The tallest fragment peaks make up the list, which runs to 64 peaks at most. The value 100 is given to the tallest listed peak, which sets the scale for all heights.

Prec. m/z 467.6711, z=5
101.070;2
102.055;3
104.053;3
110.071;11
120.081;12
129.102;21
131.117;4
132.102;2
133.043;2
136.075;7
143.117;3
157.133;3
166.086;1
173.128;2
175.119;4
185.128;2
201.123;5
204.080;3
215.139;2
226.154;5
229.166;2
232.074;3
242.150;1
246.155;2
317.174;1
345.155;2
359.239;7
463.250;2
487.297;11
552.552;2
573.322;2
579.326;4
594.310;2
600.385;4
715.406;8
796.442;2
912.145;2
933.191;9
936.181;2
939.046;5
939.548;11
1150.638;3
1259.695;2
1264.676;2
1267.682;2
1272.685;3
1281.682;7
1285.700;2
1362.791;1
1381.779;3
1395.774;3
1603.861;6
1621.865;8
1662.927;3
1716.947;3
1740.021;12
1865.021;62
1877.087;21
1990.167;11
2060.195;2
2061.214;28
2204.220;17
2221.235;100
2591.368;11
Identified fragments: 101.070 Imm-Q; 104.053 Imm-M; 110.071 Imm-H; 133.043 Imm-C(cam); 157.133 AI-CO internal; 173.128 VT-CO internal; 175.119 y1; 185.128 AI internal; 201.123 VT internal; 204.080 C[Carbamidomethyl]A-CO internal; 215.139 TI internal; 226.154 PK internal; 232.074 C[Carbamidomethyl]A internal; 242.150 IQ internal; 246.155 y2; 345.155 b3; 359.239 y3; 487.297 y4; 600.385 y5; 715.406 y6; 939.046 y16²⁺; 1150.638 b10; 1716.947 b15-H2O; 1740.021 y15; 1877.087 y16; 1990.167 y17; 2061.214 y18; 2204.220 y19-NH3; 2221.235 y19
Plausible peptides: {"LC[Carbamidomethyl]AIHAKRVTIMPKDIQLAR": "near certain, 99%"}
PTMs: carbamidomethylation on C2
Molecular formula: C102H180N32O26S2
Explained intensity: 57%
Backbone bonds with an ion: 12 of 19
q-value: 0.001
Observed mass: 2333.319 Da
Order not shown by the fragments: A6-T10, I11-K14

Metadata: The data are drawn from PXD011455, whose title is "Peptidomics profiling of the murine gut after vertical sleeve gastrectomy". Source organism: Mus musculus. Was there a digestion step? No, the peptides were measured without protease treatment. The experiment used Q Exactive as its mass spectrometer.